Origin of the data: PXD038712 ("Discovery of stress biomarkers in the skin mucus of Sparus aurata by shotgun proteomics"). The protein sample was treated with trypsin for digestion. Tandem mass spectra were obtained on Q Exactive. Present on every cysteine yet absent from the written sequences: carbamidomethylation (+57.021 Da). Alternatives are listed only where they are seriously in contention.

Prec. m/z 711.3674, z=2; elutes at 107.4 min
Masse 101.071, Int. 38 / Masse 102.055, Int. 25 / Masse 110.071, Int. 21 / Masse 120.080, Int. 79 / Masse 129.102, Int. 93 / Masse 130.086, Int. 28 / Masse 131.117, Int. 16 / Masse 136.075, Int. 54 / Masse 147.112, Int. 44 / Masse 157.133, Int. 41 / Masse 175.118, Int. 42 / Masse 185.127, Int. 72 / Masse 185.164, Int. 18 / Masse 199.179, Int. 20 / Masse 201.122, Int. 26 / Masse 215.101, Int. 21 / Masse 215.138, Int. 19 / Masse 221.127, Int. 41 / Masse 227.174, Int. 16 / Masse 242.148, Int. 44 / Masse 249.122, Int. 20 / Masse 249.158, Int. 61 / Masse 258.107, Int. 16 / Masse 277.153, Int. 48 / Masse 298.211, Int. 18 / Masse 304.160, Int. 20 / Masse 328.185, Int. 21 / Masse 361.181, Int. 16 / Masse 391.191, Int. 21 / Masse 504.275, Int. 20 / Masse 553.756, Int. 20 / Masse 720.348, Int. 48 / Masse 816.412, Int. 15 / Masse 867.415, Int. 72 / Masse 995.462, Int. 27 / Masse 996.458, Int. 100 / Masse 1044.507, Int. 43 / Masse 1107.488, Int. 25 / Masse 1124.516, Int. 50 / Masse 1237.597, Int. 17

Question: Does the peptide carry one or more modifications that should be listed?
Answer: None.

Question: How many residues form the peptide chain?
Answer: Peptide length = 12 residues.

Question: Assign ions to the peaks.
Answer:
175.118 y1
304.160 y2
1124.516 y9
227.174 b2
298.211 b3
553.756 y9-H2O++
199.179 a2
101.071 imm(Q)
102.055 imm(E)
110.071 imm(H)

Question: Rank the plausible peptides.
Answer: LLAQEDLHTPER, 85%

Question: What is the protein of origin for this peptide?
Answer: BLUF domain-containing protein (tex47, A0A671WNP8), residues 207 to 218.